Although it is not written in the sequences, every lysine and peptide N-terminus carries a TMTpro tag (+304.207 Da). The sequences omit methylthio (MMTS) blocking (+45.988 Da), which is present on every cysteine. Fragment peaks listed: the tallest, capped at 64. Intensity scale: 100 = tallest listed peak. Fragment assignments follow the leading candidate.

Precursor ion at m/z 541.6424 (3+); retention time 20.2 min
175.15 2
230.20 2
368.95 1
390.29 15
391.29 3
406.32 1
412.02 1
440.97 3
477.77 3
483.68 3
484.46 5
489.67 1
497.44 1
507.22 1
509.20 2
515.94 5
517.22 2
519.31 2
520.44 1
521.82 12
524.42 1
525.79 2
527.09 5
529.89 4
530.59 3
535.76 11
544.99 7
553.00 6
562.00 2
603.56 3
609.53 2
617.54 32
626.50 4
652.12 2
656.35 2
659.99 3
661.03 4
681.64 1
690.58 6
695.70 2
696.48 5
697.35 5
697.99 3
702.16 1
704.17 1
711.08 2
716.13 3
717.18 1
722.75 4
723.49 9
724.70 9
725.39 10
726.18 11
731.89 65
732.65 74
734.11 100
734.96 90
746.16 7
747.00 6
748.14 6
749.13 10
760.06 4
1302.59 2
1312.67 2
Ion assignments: 390.29 -> y3 +SQR, 519.31 -> y4 +E, 656.35 -> y5 +H, 544.99 -> y6 2+ +K, 609.53 -> y7 2+ +E, 484.46 -> b3 2+ +TEK, 553.00 -> b4 2+ +H, 617.54 -> b5 2+ +E, 661.03 -> b6 2+ +S, 725.39 -> b7 2+ +Q, 391.29 -> y3 isotope
Call: TEKHESQR (highly likely)
Modifications: only the fixed ones
Chemical formula: C56[13C]14H117N17[15N]4O22
Mass error: +1.3 ppm
Bonds covered: 7 of 7

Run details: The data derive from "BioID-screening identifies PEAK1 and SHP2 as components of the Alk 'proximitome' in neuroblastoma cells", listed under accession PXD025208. Taxon: Homo sapiens. Digested with trypsin. Tandem mass spectra were obtained on Orbitrap Fusion Lumos by means of CID fragmentation. MS2 resolution: low (0.5 m/z tolerance).